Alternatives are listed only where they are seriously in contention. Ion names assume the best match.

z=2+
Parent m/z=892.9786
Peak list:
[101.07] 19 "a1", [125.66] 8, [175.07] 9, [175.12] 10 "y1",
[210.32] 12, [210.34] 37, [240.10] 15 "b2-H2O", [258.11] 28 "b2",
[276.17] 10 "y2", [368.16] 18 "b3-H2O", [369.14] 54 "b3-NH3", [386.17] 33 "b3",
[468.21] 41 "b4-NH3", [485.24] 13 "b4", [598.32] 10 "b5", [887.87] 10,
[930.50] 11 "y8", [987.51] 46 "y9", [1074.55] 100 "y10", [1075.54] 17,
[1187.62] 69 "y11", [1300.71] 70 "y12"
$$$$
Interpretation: QEQVLLSGGVIQQETR
Confidence: very high
Modified residues: none
Bonds covered: 9 of 15
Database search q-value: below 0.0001
Protein match: Aspartyl/glutamyl-tRNA(Asn/Gln) amidotransferase subunit B (gatB, A0A086DQ38)
Position in protein: 232-247
Taxon: Bacillus subtilis
Observed mass: 1783.943 Da
Order taken from the database: Q1-E2, G9-E14

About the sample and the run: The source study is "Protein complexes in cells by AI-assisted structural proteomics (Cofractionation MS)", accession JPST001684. Material from Bacillus subtilis subsp. subtilis str. 168 was analysed. The study maps protein–protein interactions in Bacillus subtilis by combining in-cell crosslinking MS, co-fractionation MS and AlphaFold-Multimer structure prediction. In this co-fractionation dataset, lysates of cells crosslinked in vivo with DSSO and of untreated cells (three replicates each) were separated by size exclusion chromatography and fractions analysed by label-free LC-MS/MS to compare co-elution profiles. Conditions of this sample: strain: 168. The protein sample was treated with trypsin for digestion. Which instrument? Q Exactive.